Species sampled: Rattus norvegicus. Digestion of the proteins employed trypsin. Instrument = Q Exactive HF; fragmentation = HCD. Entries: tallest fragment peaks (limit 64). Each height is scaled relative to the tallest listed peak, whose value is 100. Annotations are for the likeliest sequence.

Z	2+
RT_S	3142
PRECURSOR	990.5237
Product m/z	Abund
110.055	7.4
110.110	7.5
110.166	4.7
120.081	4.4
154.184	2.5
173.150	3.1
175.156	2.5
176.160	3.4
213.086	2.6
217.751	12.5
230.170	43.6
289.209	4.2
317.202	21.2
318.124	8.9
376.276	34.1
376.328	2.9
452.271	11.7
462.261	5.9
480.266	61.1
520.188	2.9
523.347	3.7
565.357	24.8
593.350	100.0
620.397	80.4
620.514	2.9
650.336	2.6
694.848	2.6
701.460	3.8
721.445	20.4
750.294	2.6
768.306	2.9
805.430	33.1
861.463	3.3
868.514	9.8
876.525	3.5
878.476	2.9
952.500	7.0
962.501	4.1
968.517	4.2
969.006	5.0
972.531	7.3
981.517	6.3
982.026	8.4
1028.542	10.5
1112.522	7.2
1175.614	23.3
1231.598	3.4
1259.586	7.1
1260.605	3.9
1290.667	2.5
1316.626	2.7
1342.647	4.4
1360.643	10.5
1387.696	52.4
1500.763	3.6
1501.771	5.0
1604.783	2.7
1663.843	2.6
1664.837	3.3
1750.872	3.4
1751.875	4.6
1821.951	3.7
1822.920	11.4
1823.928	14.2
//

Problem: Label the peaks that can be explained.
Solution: 120.081 = imm F, 213.086 = internal-PD, 230.170 = whole tag, 289.209 = a1, 317.202 = b1, 376.276 = y1, 452.271 = a2, 480.266 = b2, 520.188 = internal-PDFC[Carbamidomethyl], 523.347 = y2, 565.357 = a3, 593.350 = b3, 620.397 = y3, 721.445 = y4, 768.306 = internal-PDFC[Carbamidomethyl]FT, 805.430 = b5, 868.514 = y5, 952.500 = b6, 981.517 = prec-18^2, 982.026 = prec-18^2 iso1, 1028.542 = y6, 1112.522 = b7, 1175.614 = y7, 1342.647 = b9-18, 1360.643 = b9, 1387.696 = y9, 1663.843 = y11, 1664.837 = y11 iso1

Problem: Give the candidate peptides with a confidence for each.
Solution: [TMT6plex]-SYLPDFC[Carbamidomethyl]FTPFK[TMT6plex], 99%

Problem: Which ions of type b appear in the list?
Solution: b1, b2, b3, b5, b6, b7 and b9.